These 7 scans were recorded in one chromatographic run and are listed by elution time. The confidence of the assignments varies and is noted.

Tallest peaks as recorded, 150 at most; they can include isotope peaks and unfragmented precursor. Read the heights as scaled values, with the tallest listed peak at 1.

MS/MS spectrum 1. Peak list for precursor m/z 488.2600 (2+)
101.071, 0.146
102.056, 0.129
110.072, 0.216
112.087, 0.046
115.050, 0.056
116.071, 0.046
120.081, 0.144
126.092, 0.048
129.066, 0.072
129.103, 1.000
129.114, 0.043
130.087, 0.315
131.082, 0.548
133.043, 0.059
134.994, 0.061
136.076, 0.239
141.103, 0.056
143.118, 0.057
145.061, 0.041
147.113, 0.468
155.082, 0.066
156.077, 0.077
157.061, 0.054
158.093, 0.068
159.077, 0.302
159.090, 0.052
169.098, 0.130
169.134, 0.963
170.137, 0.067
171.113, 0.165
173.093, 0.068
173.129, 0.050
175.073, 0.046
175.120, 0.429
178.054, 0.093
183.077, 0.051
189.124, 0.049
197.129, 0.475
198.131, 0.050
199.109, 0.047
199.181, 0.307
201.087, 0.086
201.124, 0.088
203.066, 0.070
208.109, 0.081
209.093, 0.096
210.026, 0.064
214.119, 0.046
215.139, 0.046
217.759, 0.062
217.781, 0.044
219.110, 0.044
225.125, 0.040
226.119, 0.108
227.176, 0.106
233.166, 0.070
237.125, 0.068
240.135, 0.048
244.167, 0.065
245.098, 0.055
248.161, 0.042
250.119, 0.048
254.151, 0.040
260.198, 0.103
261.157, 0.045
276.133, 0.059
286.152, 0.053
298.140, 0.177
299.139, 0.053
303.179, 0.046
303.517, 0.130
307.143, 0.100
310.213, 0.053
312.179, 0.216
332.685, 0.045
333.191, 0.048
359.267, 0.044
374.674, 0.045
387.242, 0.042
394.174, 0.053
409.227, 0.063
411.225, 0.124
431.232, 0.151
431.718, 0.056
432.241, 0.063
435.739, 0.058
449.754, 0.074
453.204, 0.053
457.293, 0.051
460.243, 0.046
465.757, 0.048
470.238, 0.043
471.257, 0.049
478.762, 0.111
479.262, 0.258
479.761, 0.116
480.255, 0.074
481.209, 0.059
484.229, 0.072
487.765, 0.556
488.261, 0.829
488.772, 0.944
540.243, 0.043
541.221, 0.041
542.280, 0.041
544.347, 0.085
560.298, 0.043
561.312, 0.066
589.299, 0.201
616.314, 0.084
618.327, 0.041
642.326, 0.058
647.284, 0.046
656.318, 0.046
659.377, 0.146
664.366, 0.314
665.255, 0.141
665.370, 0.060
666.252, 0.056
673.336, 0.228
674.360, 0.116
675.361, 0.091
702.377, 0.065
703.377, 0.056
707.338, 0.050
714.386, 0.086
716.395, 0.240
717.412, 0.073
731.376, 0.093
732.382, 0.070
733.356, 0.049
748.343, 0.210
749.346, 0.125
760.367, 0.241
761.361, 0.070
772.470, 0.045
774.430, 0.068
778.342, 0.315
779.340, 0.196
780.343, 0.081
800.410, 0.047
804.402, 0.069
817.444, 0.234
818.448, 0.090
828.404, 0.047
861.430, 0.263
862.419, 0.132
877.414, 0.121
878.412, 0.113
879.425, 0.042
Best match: IGADREWK selected as M+1
Match probability: 0.60
Could also be: none in contention
Fragment annotation: 147.113 y1; 333.191 y2; 618.327 y4; 733.356 y5; 804.402 y6; 861.430 y7; 171.113 b2; 642.326 b6; 828.404 b7; 129.103 y1-H2O; 130.087 y1-NH3; 143.118 a2; 800.410 a7; 478.762 precursor-H2O++; 102.056 E immonium; 112.087 R-NH3 immonium; 129.114 R immonium; 159.090 W immonium; 479.262 precursor-H2O++ 13C; 479.761 precursor-H2O++ 13C2

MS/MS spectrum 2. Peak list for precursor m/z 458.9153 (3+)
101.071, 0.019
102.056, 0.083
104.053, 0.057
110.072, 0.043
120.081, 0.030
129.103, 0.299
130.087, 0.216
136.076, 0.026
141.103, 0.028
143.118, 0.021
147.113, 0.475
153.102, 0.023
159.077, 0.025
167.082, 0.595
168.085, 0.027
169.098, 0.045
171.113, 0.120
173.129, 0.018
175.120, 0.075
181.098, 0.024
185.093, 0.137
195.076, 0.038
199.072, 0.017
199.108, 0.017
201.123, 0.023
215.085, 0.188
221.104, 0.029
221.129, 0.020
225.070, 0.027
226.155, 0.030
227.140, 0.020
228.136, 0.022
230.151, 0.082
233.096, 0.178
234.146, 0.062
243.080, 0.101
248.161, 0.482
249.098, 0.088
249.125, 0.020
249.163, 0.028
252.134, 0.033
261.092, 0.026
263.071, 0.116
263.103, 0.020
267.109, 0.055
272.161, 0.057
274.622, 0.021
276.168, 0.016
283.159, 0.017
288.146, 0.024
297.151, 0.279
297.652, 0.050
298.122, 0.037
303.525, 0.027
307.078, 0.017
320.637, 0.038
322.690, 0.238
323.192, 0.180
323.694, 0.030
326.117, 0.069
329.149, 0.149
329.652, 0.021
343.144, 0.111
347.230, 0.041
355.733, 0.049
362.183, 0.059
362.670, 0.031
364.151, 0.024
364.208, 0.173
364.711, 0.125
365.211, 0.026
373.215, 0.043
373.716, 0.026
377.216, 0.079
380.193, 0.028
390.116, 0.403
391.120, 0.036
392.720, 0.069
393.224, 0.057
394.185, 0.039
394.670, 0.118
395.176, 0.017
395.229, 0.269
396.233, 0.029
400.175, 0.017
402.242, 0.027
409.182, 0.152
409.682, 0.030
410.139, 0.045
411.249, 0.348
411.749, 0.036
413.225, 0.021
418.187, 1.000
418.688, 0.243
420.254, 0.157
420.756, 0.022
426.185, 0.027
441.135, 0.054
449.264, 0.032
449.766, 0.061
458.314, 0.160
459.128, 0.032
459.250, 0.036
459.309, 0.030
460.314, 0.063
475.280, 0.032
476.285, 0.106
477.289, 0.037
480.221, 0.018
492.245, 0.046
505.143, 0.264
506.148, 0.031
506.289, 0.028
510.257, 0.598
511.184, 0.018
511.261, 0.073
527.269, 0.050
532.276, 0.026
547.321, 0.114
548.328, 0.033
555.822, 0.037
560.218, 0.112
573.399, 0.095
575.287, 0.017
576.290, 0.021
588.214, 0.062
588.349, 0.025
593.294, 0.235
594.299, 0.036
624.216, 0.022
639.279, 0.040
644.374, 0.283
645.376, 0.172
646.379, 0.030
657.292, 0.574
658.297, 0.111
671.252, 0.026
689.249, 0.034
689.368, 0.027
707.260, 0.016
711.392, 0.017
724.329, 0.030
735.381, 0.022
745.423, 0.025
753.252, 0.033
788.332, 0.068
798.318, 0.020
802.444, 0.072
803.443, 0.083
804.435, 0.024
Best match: unknown

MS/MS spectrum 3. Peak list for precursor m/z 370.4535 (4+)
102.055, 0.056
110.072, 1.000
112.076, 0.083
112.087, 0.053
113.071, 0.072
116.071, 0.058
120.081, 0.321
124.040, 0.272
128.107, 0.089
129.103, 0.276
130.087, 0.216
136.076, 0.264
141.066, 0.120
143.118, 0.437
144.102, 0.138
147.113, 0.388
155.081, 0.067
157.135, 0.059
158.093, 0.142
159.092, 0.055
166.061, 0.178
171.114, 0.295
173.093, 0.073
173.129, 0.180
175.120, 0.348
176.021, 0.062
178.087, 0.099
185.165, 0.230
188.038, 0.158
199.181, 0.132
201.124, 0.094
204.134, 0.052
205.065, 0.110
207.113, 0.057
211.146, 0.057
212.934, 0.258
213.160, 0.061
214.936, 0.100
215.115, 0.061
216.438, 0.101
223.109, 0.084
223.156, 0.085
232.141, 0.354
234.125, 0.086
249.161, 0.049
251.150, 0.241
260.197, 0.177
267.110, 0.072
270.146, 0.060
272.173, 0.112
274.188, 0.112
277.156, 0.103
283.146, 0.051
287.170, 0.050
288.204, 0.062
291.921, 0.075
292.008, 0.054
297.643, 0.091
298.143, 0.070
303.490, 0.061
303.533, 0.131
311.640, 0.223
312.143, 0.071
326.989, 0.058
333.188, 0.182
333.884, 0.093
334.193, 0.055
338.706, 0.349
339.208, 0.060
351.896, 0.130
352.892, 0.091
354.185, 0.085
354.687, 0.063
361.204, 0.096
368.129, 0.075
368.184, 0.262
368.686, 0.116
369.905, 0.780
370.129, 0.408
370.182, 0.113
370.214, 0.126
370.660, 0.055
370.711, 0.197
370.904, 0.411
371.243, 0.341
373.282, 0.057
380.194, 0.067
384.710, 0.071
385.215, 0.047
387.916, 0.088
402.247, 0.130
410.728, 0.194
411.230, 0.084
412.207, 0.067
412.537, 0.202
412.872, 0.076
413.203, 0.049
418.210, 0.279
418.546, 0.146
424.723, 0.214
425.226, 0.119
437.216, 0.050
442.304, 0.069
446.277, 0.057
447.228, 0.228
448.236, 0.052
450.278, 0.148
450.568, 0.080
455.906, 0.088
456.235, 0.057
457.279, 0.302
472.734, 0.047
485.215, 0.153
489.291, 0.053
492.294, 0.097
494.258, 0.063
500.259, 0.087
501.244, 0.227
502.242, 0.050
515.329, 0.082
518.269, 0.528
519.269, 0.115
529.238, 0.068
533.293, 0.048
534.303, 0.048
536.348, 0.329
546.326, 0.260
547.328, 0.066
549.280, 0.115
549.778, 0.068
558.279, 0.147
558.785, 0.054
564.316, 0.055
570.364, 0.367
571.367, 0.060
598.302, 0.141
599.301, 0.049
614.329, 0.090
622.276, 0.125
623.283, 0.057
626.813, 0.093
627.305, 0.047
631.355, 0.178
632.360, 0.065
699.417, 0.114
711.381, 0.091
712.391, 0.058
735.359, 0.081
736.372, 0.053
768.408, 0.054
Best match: unidentified

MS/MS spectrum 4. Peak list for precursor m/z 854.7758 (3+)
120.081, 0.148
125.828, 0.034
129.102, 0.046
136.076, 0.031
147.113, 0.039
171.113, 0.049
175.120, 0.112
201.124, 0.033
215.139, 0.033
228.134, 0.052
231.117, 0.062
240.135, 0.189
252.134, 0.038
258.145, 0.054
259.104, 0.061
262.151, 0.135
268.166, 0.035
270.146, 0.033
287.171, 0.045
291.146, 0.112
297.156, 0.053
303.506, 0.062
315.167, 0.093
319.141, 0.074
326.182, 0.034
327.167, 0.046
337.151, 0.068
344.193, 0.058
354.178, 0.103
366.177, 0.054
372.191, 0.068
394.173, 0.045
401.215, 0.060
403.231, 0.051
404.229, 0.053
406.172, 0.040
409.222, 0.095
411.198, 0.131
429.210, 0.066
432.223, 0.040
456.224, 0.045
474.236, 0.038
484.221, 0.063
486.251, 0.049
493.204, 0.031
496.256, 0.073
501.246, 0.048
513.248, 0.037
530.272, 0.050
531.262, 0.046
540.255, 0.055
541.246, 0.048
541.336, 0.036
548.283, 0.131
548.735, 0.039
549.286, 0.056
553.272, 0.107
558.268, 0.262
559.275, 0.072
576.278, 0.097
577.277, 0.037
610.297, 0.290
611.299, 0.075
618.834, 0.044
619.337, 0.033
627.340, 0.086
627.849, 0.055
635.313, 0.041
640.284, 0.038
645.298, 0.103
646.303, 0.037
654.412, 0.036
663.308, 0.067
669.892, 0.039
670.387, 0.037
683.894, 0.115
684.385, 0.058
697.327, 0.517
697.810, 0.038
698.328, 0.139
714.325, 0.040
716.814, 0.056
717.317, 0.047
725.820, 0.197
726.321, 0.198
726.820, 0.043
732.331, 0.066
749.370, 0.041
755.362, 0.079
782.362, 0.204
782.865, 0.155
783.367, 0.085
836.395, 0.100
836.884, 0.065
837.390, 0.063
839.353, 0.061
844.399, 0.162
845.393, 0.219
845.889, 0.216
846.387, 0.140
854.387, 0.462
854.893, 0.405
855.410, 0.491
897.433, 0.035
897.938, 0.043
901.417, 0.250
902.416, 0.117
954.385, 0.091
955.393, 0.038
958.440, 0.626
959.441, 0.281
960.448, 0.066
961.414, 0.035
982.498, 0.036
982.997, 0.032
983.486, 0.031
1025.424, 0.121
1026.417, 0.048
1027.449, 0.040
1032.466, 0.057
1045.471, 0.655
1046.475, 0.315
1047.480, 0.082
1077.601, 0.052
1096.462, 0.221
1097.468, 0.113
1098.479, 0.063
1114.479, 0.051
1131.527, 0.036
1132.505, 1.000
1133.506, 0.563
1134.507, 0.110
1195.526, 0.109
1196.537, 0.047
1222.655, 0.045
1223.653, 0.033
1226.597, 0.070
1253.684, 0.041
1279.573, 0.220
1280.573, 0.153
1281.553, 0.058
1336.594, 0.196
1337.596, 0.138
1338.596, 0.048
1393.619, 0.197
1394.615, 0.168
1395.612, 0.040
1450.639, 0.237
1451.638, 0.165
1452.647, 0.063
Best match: LGKEILNNSGLNIVAADSM[Oxidation]SDGAQK selected as M+1
Match probability: 0.90
Could also be: none in contention
Theoretical neutral mass: 2560.2803 Da | Intensity explained: 10% | Protein: Succinate--CoA ligase [ADP-forming] subunit beta (sucC, A0ABT6THP0)
Fragment annotation: 147.113 y1; 403.231 y4; 839.353 y8; 954.385 y9; 1025.424 y10; 1096.462 y11; 548.735 y11++; 1195.526 y12; 897.433 y18++; 171.113 b2; 541.336 b5; 654.412 b6; 1253.684 b12; 627.340 b12++; 683.894 b13++; 129.102 y1-H2O; 258.145 y2-NH3; 1032.466 y11-CH4SO; 1131.527 y12-CH4SO; 618.834 b12-NH3++; 619.337 b12-NH3++ 13C; 897.938 y18++ 13C; 955.393 y9 13C; 1097.468 y11 13C; 1098.479 y11 13C2; 1196.537 y12 13C

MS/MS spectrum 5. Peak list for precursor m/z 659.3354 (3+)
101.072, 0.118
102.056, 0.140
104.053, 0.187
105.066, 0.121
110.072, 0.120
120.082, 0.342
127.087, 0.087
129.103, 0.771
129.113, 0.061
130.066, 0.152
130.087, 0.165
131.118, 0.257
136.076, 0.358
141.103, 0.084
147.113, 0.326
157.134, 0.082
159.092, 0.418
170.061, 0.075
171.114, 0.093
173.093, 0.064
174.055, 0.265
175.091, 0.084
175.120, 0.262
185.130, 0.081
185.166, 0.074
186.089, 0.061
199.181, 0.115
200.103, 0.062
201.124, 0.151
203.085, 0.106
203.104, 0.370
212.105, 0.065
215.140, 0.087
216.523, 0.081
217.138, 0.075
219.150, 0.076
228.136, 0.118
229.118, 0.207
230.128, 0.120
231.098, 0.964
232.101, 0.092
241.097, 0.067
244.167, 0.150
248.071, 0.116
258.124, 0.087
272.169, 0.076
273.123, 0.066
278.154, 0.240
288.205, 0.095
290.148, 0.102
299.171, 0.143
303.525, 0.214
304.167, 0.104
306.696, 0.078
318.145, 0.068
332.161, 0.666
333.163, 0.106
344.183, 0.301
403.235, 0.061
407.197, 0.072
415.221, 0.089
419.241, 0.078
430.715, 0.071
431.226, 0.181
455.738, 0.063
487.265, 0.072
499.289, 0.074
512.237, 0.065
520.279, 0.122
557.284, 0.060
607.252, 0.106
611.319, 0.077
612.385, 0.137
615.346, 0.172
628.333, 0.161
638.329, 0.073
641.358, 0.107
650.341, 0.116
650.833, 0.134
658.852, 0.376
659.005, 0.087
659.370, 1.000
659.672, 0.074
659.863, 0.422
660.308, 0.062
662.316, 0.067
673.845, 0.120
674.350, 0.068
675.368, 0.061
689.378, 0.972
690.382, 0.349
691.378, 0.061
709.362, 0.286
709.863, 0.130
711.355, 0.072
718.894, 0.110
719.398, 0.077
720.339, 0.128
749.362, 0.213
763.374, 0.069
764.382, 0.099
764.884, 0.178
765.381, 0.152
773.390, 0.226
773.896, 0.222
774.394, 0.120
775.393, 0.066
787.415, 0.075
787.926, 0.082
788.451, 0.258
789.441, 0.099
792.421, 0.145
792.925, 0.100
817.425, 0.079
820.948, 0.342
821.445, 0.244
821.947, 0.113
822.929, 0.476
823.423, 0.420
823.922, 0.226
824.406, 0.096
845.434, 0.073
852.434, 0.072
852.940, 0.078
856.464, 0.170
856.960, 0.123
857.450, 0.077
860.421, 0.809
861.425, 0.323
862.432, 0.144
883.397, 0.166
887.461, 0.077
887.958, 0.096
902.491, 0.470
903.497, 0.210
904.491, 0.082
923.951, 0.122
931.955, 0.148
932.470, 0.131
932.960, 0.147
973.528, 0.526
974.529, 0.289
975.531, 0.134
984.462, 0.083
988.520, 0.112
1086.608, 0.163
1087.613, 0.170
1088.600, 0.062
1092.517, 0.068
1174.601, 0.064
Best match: IW[Dioxidation]VQAATWKPGADIEMK
Match probability: 0.90
Could also be: none in contention
Theoretical neutral mass: 1974.9873 Da | Intensity explained: 32% | Protein: ABC transporter substrate-binding protein (KB449_19570, A0ABT6TMN1)
Fragment annotation: 147.113 y1; 278.154 y2; 407.197 y3; 520.279 y4; 763.374 y7; 860.421 y8; 430.715 y8++; 988.520 y9; 1174.601 y10; 638.329 y11++; 673.845 y12++; 709.362 y13++; 773.390 y14++; 822.929 y15++; 931.955 y16++; 332.161 b2; 431.226 b3; 129.103 y1-H2O; 130.087 y1-NH3; 764.382 y14-H2O++; 764.884 y14-NH3++; 304.167 a2; 403.235 a3; 299.171 int. VQA; 487.265 int. ATWK; 101.072 Q immonium; 102.056 E immonium; 104.053 M immonium; 159.092 W immonium; 333.163 b2 13C; 674.350 y12++ 13C; 709.863 y13++ 13C; 765.381 y14-NH3++ 13C; 773.896 y14++ 13C; 774.394 y14++ 13C2; 823.423 y15++ 13C; 823.922 y15++ 13C2; 861.425 y8 13C; 862.432 y8 13C2

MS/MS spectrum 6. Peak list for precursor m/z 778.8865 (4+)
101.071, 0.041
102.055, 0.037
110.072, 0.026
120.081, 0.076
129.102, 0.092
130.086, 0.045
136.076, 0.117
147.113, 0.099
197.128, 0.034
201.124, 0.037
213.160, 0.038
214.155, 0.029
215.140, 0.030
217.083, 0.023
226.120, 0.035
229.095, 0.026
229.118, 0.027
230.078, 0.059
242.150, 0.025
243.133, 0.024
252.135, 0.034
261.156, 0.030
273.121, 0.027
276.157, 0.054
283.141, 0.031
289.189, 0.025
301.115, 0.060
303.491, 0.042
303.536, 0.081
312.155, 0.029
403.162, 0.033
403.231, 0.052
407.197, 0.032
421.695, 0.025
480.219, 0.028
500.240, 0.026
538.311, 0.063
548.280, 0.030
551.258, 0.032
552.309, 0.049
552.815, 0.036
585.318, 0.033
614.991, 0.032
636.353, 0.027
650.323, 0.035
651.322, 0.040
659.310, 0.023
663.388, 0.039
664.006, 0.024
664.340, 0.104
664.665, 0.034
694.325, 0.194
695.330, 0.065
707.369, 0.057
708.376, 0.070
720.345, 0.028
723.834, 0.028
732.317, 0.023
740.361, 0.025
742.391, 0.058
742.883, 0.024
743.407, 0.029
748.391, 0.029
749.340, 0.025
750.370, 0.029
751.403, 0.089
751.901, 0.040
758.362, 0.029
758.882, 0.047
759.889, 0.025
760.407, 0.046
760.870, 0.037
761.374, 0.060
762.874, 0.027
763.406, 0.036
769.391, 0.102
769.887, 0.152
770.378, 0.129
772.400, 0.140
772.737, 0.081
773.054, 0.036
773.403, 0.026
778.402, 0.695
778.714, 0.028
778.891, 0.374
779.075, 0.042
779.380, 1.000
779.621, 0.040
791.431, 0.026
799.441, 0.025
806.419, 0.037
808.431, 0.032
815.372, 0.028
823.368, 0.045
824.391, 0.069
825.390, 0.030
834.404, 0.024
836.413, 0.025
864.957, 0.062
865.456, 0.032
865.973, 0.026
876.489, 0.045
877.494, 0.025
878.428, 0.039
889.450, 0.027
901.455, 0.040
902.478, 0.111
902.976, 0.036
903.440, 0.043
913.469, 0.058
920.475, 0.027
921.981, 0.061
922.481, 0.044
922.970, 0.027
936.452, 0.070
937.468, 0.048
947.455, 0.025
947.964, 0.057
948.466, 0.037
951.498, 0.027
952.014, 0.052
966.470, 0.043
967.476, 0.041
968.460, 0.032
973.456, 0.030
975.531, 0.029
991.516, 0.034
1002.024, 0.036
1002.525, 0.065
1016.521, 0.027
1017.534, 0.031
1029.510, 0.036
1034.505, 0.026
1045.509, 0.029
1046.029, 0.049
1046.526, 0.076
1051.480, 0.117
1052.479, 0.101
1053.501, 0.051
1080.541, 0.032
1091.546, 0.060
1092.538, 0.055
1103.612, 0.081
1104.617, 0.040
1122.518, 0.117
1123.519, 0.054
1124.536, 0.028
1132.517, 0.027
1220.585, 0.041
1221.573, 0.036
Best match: KDIVDKYQIPIDSINTM[Oxidation]ADLEPW[Trp->Kynurenin]MEK
Match probability: 0.35
Could also be: none in contention
Fragment annotation: 147.113 y1; 276.157 y2; 407.197 y3; 694.325 y5; 823.368 y6; 936.452 y7; 1051.480 y8; 1122.518 y9; 1103.612 b9; 552.309 b9++; 664.340 b17+++; 129.102 y1-H2O; 130.086 y1-NH3; 1053.501 y18-NH3++; 226.120 b2-H2O; 1080.541 b19-NH3++; 778.891 precursor++++; 101.071 Q immonium; 102.055 E immonium; 136.076 Y immonium; 552.815 b9++ 13C; 695.330 y5 13C; 1052.479 y8 13C; 1104.617 b9 13C; 1123.519 y9 13C

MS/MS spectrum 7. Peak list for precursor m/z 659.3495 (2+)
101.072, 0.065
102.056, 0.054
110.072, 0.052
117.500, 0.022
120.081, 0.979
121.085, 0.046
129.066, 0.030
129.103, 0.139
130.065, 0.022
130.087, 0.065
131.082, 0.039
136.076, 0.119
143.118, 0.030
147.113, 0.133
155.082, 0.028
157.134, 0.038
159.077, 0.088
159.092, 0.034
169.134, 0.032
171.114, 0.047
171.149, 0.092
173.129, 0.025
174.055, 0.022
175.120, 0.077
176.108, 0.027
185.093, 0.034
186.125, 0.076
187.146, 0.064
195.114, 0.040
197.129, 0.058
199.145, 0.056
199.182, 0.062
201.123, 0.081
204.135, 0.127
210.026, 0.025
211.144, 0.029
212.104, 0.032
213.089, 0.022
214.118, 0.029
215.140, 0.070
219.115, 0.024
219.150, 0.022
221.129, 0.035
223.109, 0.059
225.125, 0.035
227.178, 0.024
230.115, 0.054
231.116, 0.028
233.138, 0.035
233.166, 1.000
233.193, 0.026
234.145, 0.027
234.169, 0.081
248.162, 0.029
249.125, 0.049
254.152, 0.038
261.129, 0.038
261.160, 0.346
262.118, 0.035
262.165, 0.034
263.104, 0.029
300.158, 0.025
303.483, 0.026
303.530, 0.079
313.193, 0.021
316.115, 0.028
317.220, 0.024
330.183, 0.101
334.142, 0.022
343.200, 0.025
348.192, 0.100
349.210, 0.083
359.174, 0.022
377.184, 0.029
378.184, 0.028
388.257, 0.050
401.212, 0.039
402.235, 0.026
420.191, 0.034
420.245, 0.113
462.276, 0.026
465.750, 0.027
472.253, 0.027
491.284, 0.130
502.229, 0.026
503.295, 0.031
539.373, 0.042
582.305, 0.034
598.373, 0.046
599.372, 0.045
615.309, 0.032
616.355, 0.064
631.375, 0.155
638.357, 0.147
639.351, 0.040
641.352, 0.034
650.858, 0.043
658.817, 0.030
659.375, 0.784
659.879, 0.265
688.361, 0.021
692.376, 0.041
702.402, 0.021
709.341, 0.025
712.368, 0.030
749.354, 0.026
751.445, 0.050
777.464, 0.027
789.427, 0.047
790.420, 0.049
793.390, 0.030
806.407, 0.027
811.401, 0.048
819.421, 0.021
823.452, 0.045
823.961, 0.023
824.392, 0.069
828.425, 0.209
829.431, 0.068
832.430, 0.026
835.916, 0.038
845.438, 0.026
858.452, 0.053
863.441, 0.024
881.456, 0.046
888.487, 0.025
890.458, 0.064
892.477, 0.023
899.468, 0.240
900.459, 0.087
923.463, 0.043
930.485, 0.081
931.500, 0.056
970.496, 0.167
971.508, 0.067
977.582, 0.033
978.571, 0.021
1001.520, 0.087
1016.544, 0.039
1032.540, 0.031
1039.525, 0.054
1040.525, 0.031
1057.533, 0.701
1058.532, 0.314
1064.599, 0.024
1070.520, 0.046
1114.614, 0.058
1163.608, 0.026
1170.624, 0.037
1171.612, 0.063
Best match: FLSAAW[Trp->Kynurenin]FAATTK
Match probability: 0.90
Could also be: none in contention
Theoretical neutral mass: 1316.6765 Da | Intensity explained: 53% | Protein: DUF1906 domain-containing protein (KB449_26385, A0ABT6TNW7)
Fragment annotation: 147.113 y1; 248.162 y2; 349.210 y3; 420.245 y4; 491.284 y5; 638.357 y6; 828.425 y7; 899.468 y8; 970.496 y9; 1057.533 y10; 1170.624 y11; 261.160 b2; 348.192 b3; 1070.520 b10; 129.103 y1-H2O; 130.087 y1-NH3; 402.235 y4-H2O; 811.401 y7-NH3; 881.456 y8-H2O; 1039.525 y10-H2O; 330.183 b3-H2O; 401.212 b4-H2O; 472.253 b5-H2O; 233.166 a2; 131.082 int. SA-CO; 159.077 int. SA; 173.129 int. LS-CO; 201.123 int. LS; 212.104 int. SAA-H2O; 219.115 int. FA; 230.115 int. SAA; 262.118 int. AW[Trp->Kynurenin]; 343.200 int. LSAA; 420.191 int. SAAW[Trp->Kynurenin]; 120.081 F immonium; 159.092 W immonium; 121.085 F immonium 13C; 234.169 a2 13C; 262.165 b2 13C; 829.431 y7 13C; 971.508 y9 13C; 1040.525 y10-H2O 13C; 1058.532 y10 13C

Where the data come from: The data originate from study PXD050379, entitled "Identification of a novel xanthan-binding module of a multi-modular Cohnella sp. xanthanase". The sample under study is from Cohnella sp. Sample details: strain: 56 VKM B-36720; genome: JAZDQE000000000; material: culture supernatant (secretome); extract: in-gel tryptic digest. Cleavage enzyme: trypsin. Tandem mass spectra were obtained on Q Exactive HF by means of HCD fragmentation.